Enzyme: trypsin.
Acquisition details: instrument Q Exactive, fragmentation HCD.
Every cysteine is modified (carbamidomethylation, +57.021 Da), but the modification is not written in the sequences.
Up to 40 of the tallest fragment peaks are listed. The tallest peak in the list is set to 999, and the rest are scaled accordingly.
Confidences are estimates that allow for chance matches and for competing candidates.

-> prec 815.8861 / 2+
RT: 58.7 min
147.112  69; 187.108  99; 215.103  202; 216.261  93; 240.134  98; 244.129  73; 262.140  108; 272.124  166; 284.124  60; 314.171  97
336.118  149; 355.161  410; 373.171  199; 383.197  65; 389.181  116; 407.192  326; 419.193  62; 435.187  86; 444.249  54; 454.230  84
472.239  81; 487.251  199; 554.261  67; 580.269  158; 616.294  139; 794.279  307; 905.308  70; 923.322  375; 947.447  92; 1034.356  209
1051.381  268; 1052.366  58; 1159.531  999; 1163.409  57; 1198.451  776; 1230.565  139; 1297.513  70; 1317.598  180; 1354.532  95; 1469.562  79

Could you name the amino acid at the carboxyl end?
K (lysine).

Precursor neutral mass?
A neutral mass of 1629.758 Da follows from (m/z − 1.00728) × 2.

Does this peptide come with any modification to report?
No, nothing to report.

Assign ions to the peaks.
147.112 -> y1+, 487.251 -> y5+, 616.294 -> y6+, 947.447 -> y9+, 1159.531 -> y11+, 580.269 -> y11++, 1230.565 -> y12+, 1317.598 -> y13+, 215.103 -> b2+, 314.171 -> b3+, 472.239 -> b5+, 383.197 -> b4-H2O+, 454.230 -> b5-H2O+, 187.108 -> a2+, 284.124 -> internal APD, 373.171 -> internal DVSA

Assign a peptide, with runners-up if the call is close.
1) VDVSAPDMSIEGPEGK (almost certain, 99%)

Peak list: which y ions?
y1, y5, y6, y9, y11, y12 and y13.

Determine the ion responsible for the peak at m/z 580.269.
The m/z 580.269 peak is y11++, meaning the last 11 residues (PDMSIEGPEGK), charge 2+.